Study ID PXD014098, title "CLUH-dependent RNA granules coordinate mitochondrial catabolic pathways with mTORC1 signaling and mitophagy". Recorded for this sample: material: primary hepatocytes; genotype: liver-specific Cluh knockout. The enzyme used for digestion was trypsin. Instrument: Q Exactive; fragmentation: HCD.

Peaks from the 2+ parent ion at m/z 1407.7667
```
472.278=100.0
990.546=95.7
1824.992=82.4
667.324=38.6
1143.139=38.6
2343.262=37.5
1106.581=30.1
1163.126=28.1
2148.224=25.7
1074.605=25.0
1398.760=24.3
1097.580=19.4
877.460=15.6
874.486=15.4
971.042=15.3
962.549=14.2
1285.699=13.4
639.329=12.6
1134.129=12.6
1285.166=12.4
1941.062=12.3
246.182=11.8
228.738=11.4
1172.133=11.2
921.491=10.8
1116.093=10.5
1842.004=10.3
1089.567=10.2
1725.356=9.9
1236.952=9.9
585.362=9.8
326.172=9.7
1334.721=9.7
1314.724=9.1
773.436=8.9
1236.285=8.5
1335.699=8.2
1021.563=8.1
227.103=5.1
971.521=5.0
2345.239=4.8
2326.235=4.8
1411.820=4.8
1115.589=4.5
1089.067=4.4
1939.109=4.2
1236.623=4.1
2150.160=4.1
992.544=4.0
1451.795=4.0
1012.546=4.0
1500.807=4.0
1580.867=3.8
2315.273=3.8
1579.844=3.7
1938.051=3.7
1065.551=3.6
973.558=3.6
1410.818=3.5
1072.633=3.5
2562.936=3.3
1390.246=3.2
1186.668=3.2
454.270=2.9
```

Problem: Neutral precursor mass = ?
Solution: 2813.519 Da. Working: subtract the proton mass 1.00728 from the m/z, then multiply by 2.

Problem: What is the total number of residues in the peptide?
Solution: It contains 25 residues.

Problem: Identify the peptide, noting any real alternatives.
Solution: MIGLDHPLIPVQHQYVVTSTIPEVK (confidence 0.99)

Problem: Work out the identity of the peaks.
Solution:
- 246.182: y2
- 472.278: y4
- 585.362: y5
- 773.436: y7
- 874.486: y8
- 973.558: y9
- 1072.633: y10
- 1500.807: y13
- 1824.992: y16
- 1938.051: y17
- 2148.224: y19
- 1074.605: y19 2+
- 1143.139: y20 2+
- 1285.699: y23 2+
- 667.324: b6
- 877.460: b8
- 990.546: b9
- 1186.668: b11
- 1314.724: b12
- 1451.795: b13
- 1579.844: b14
- 921.491: b16 2+
- 1941.062: b17
- 1021.563: b18 2+
- 1115.589: b20 2+
- 2343.262: b21
- 1172.133: b21 2+
- 1285.166: b23 2+
- 1334.721: b24 2+
- 454.270: y4-H2O
- 1134.129: y20-H2O 2+
- 1012.546: b18-H2O 2+
- 1106.581: b20-H2O 2+
- 2326.235: b21-NH3
- 1163.126: b21-H2O 2+
- 639.329: a6
- 962.549: a9
- 2315.273: a21
- 1398.760: precursor-H2O 2+
- 227.103: int PE
- 326.172: int PEV
- 1116.093: b20 2+ isotope

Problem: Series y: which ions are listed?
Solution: y2, y4, y5, y7, y8, y9, y10, y13, y16, y17, y19, y20 and y23.